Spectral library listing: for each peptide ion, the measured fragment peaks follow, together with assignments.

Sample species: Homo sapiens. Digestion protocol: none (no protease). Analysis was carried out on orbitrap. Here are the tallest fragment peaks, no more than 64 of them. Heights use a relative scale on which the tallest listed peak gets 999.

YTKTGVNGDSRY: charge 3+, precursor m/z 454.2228
102.056 12
110.072 42
115.087 11
119.050 78
120.081 14
127.050 11
129.102 609
136.076 999 imm. Y
141.102 18
147.044 33
159.077 12 int. TG
182.082 15 y1
185.128 13
192.102 117
201.090 11
204.049 33
212.139 19 int. TK-H2O
226.155 27
227.115 20
230.150 94 int. TK
237.124 69 a2
262.151 44
265.118 29 b2
287.171 13 int. KTG
311.681 34
331.200 13 int. TKT
358.245 26
368.233 10
386.238 14 int. KTGV
425.215 365 y3
459.296 64
469.274 14
540.239 75 y4
548.242 12
548.772 29 y10^2
551.279 25 b5
562.302 10
597.265 158 y5
599.292 42 y11^2
601.327 10
607.245 18
622.351 12
675.023 10
694.279 51 y6-NH3
711.305 145 y6
722.276 20
793.339 10 y7-NH3
810.384 10 y7
846.124 11
850.372 11 y8-NH3
867.402 64 y8
950.423 11 y9-H2O
951.416 53 y9-NH3
968.444 208 y9
1360.662 161
Confidence in the match: very high, 99%

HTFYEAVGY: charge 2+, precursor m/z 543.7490
80.526 12
82.709 12
84.045 20 imm. E-H2O
86.097 61
102.055 48 imm. E
102.135 11
110.072 286 imm. H
117.364 10
119.049 15
120.081 64 imm. F
123.044 14
136.076 527 imm. Y
143.118 19 int. AV-CO
145.720 11
155.317 11
157.097 20 int. VG
162.105 12
165.055 312
171.113 18 int. AV
182.081 999 y1
193.098 493
195.089 23
201.124 26
211.120 18 a2
215.141 11
218.744 68
221.094 26 y2-H2O
239.102 800 y2
283.966 13
293.115 14 int. YE
304.384 13
311.139 27 int. FY
324.147 72
338.178 14
342.157 22
364.150 21 int. YEA
386.180 73 b3
412.189 15 int. TFY
440.181 16 int. FYE
461.202 14
511.215 18 int. FYEA
521.250 28 a4
549.246 92 b4
612.270 17
650.295 33 a5
660.278 85 b5-H2O
678.289 330 b5
703.316 22
704.308 23
721.335 129 a6
731.311 212 b6-H2O
749.325 497 b6
802.386 24
820.398 24 a7
830.379 50 b7-H2O
848.392 58 b7
Confidence in the match: high, 95%
Next best: HFTYEAVGY, very low, 5%

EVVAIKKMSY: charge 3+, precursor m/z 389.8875
84.043 183 imm. E-H2O
84.082 145 imm. K-NH3
85.102 20
86.097 617 imm. L/I
91.055 13
102.056 76 a1
104.053 49 imm. M
107.049 15
110.072 30
120.081 135
129.066 13
129.103 402
136.076 400 imm. Y
138.092 61
143.118 185 int. VA-CO
155.118 63
157.134 583 int. AI-CO
159.113 21
165.054 79
166.087 22
171.113 140 int. VA
171.150 66 int. VV-CO
182.082 223 y1
183.113 999
185.129 104 int. AI
187.109 29
197.129 38
199.144 12 int. VV
201.124 104 a2
211.108 76 b2-H2O
220.262 13
242.187 38 int. IK
243.087 15
251.103 18 y2-H2O
257.198 65 int. KK
269.113 105 y2
282.183 40
310.175 69 b3-H2O
328.676 13 y5^2
336.124 15
339.206 19
347.174 12 int. KMS
355.071 51
372.070 41
388.239 46 int. KKM
400.150 13 y3
409.222 93
411.732 17 y7-H2O^2
441.317 18 int. AIKK
475.269 71 int. KKMS
528.249 219 y4
554.351 19
572.357 44
588.355 39
638.330 44 y5-H2O
641.371 16
656.344 686 y5
659.394 68
677.397 19
769.422 315 y6
776.458 19
840.464 593 y7
939.534 249 y8
1167.652 193
Confidence in the match: very high, 99%

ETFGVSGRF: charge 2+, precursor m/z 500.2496
70.065 74
72.082 237 imm. V
74.061 25 imm. T
84.082 28
86.097 210
87.045 67
90.064 28
100.048 18
102.055 79 a1
110.071 20
111.044 27
120.081 999 imm. F
129.103 144
133.086 103
136.076 150
140.071 142
145.526 15
155.070 39
158.081 70
159.065 170
165.055 21
166.087 19 y1
167.083 59
177.102 174 int. FG-CO
182.082 73
185.092 157
187.108 76 int. VS
195.076 56
197.081 54
201.124 51
203.103 164 a2
205.098 110 int. FG
213.087 176 b2-H2O
221.129 74 int. TF-CO
223.074 46
223.109 16
231.098 90 b2
249.123 19 int. TF
276.171 35
281.172 17
284.136 50
300.028 21
301.162 19 int. SGR
305.160 47 y2-NH3
314.150 60
319.173 103
333.155 25
342.146 111
360.156 209 b3-H2O
373.152 18
379.211 122 y3
417.178 171 b4-H2O
418.239 15
449.213 34 y4-NH3
457.256 18
466.242 925 y4
475.266 79
563.345 57
565.311 292 y5
604.317 26 y6-H2O
622.332 900 y6
769.401 418 y7
789.261 16
901.426 16
Confidence in the match: very high, 99%